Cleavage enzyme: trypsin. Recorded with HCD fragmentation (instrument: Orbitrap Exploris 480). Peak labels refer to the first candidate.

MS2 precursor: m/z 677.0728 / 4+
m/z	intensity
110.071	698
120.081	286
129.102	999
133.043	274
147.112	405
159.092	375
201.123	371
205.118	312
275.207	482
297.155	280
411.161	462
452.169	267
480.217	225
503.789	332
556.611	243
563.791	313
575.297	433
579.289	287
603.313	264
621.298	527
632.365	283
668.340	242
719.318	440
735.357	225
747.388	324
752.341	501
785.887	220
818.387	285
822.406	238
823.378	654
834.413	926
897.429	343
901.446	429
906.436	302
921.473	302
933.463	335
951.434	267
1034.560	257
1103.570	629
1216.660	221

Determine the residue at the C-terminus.
K, lysine.

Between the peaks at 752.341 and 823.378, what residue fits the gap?
The gap equals 71.037 and corresponds to alanine (A), which has a residue mass of 71.037.

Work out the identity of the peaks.
147.112 is y1 +K; 275.207 is y2 +K; 632.365 is y5 +LED; 747.388 is y6 +D; 933.463 is y7 +W; 1103.570 is y9 +GL; 1216.660 is y10 +I; 785.887 is y13(2+) +C[Carbamidomethyl]GH; 834.413 is y14(2+) +P; 556.611 is y14(3+); 906.436 is y16(2+) +GS; 411.161 is b4; 621.298 is b6 +PI; 752.341 is b7 +M; 823.378 is b8 +A; 951.434 is b10 +AG; 129.102 is y1-H2O; 897.429 is y16-H2O(2+); 452.169 is int(PC[Carbamidomethyl]GH); 110.071 is immonium H; 133.043 is immonium C(cam); 159.092 is immonium W

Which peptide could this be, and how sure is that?
#1 TDGHPIMAAGSPC[Carbamidomethyl]GHIGLWDLEDKK (very strong)

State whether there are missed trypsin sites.
1, on the C-terminal side of K24.

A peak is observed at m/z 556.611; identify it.
m/z: 556.611 | Ion: y14(3+) | Description: the last 14 residues (PCGHIGLWDLEDKK), charge 3+

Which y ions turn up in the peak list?
y1, y2, y5, y6, y7, y9, y10, y13, y14 and y16.